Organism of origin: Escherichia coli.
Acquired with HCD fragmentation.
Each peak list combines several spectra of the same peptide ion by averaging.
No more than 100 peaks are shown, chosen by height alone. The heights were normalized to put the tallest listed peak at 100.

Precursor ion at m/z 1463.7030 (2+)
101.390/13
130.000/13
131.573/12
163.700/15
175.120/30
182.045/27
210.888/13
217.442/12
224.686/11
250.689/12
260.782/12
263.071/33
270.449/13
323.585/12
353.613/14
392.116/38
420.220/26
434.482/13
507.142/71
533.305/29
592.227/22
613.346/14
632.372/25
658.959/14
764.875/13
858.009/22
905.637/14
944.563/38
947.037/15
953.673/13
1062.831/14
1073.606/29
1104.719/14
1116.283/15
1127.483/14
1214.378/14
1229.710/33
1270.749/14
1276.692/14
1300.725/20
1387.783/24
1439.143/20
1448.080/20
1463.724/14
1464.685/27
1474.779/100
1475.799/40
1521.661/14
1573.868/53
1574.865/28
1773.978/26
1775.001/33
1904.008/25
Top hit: DM(+15.99)EDLQEFESLVSSAGVEALQVITGSR
Estimated probability: 99%
Mods: oxidation on M2
Formula: C123H200N32O48S
Bond coverage: 15 of 26
Organism: Escherichia coli
Order not shown by the fragments: D1-M2, L5-E9, S10-L11, G16-V17, A19-Q21, T24-S26
Peaks accounted for:
ion	m/z
y1+	175.120
b2+	263.071
b3+	392.116
y4+	420.220
b4+	507.142
y5+	533.305
y6+	632.372
y9+	944.563
y10+	1073.606
y12+	1229.710
y13+	1300.725
y14+	1387.783
p++	1463.724
y15+	1474.779
y15+ isotope	1475.799
b13-H2O+	1521.661
y16+	1573.868
y16+ isotope	1574.865
y18+	1773.978
y18+ isotope	1775.001